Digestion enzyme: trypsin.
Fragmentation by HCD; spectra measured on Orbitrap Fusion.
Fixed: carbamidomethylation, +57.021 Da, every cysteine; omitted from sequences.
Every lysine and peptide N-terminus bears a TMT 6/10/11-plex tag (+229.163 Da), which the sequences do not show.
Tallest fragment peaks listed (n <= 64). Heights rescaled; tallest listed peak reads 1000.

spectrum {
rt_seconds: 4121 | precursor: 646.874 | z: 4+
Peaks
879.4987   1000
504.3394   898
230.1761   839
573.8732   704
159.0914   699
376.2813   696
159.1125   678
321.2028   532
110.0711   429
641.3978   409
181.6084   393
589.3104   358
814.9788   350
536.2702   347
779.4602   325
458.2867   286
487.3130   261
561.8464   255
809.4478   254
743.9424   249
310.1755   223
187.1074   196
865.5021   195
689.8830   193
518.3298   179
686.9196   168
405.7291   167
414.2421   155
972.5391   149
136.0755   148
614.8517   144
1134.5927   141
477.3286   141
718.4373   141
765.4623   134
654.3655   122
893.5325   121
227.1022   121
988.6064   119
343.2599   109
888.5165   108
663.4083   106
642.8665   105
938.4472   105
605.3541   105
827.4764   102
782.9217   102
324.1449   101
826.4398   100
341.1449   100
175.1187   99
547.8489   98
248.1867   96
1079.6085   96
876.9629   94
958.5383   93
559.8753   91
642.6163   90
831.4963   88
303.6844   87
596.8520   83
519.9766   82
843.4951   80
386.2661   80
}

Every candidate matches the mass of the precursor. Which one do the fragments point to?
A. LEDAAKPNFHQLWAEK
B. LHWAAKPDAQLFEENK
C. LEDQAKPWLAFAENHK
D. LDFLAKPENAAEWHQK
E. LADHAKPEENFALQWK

Option D. b and y ions matched: 2 for A, 2 for B, 3 for C, 17 for D and 3 for E.

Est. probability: 99%
Assignments: 110.0711 H immonium; 159.0914 W immonium; 227.1022 int(PE); 321.2028 y3^2; 324.1449 int(WH); 343.2599 b1; 376.2813 y1; 405.7291 y4-NH3^2; 414.2421 y4^2; 458.2867 b2; 487.3130 y2-NH3; 504.3394 y2; 573.8732 b6^2; 605.3541 b3; 641.3978 y3; 642.6163 parent-NH3^4; 642.8665 parent-NH3^4 iso1; 686.9196 b8^2; 718.4373 b4; 743.9424 b9^2; 779.4602 b10^2; 814.9788 b11^2; 827.4764 y4; 879.4987 b12^2; 972.5391 b13^2